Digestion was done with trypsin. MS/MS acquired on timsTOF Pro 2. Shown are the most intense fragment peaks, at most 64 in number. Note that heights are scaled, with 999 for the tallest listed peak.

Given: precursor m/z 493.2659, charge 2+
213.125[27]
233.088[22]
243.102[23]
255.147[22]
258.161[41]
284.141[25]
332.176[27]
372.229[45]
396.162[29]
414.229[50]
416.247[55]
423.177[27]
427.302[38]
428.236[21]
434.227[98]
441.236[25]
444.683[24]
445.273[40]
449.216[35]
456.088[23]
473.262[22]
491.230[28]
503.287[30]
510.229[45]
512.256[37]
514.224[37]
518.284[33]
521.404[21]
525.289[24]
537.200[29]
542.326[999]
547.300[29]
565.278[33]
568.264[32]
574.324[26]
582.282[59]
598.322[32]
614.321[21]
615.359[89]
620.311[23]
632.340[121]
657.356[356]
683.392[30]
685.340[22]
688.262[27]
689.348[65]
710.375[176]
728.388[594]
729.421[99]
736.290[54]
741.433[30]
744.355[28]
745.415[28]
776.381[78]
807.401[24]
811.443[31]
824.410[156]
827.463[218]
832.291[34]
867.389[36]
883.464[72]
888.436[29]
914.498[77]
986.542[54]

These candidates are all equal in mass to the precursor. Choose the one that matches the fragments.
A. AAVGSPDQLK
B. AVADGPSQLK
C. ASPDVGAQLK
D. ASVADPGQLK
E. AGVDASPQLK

D: ASVADPGQLK.

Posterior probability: 99%
What each peak is: [(414.23, "y8^2"), (445.27, "y4"), (542.33, "y5"), (657.36, "y6"), (710.38, "y7-18"), (728.39, "y7"), (827.46, "y8"), (914.50, "y9")]